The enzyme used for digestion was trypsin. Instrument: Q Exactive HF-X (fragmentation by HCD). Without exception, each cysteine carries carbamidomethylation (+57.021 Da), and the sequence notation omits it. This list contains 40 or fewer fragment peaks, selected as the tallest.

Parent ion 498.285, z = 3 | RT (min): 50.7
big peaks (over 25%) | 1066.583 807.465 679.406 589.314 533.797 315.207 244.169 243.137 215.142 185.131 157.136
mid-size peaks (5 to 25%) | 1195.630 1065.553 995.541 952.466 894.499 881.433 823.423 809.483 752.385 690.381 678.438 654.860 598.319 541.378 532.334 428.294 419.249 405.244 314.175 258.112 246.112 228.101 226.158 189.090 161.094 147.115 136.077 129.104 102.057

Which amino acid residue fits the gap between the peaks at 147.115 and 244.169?
Delta = 97.054; match: proline (P) (residue mass 97.053).

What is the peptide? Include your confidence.
LALEAGEMHLLAPK
Reliability: very high

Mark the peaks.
{"102.057": "Imm-E", "129.104": "y1-18", "147.115": "y1", "157.136": "a2", "185.131": "b2", "215.142": "int. LE-28", "226.158": "y2-18", "243.137": "int. LE", "244.169": "y2", "258.112": "int. EAG", "314.175": "int. ALE", "315.207": "y3", "405.244": "y7^2", "428.294": "y4", "533.797": "y10^2", "541.378": "y5", "589.314": "y11-18^2", "598.319": "y11^2", "654.860": "y12^2", "678.438": "y6", "690.381": "y13^2", "809.483": "y7", "952.466": "b9", "995.541": "y9", "1065.553": "b10", "1066.583": "y10", "1195.630": "y11"}
Probable co-eluting peptide: TSGAFIMLR, 2+, precursor 498.28. Ions: b2 189.090, b3 246.112, y3 419.249, y4 532.334, y5 679.406, y7 807.465, y8 894.499